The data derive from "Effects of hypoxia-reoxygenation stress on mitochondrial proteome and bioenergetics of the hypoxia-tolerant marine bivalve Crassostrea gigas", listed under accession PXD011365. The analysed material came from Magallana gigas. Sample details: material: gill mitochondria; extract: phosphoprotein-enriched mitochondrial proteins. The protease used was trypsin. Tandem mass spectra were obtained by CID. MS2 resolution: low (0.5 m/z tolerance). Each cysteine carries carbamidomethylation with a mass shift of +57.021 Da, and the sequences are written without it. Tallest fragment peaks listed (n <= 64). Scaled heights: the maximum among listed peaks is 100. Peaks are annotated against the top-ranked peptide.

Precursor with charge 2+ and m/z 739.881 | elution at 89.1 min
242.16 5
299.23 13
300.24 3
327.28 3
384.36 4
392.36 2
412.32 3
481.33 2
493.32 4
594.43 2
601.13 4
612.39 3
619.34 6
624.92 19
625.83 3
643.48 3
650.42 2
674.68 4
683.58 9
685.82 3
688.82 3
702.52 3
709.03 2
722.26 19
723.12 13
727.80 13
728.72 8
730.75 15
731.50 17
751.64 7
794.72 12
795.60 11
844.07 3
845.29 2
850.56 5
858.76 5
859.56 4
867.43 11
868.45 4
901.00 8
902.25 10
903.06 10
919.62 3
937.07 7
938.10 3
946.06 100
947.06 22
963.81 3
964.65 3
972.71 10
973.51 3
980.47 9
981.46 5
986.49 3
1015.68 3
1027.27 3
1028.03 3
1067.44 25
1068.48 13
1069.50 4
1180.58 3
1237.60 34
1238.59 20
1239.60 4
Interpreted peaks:
392.36,y4
493.32,y5 +T
867.43,y8 +QDM
980.47,y9 +L
1067.44,y10 +S
1180.58,y11 +L
1237.60,y12 +G
619.34,y12 2+
683.58,y13 2+ +Q
242.16,b2 +IQ
299.23,b3 +G
412.32,b4 +L
612.39,b6 +SL
986.49,b9 +QDM
722.26,y7-NH3
481.33,b5-H2O
594.43,b6-H2O
384.36,a4
730.75,precursor-H2O 2+
868.45,y8 isotope
981.46,y9 isotope
1068.48,y10 isotope
1238.59,y12 isotope
Leading candidate: IQGLSLQDMTSASK
Conf.: firm, 99%
Elemental formula: C61H107N17O23S
Monoisotopic mass: 1477.7446 Da
Intensity explained: 38%
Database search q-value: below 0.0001
Taxon: Magallana gigas
Order not fixed by the main ion series: Q7-M9, S11-K14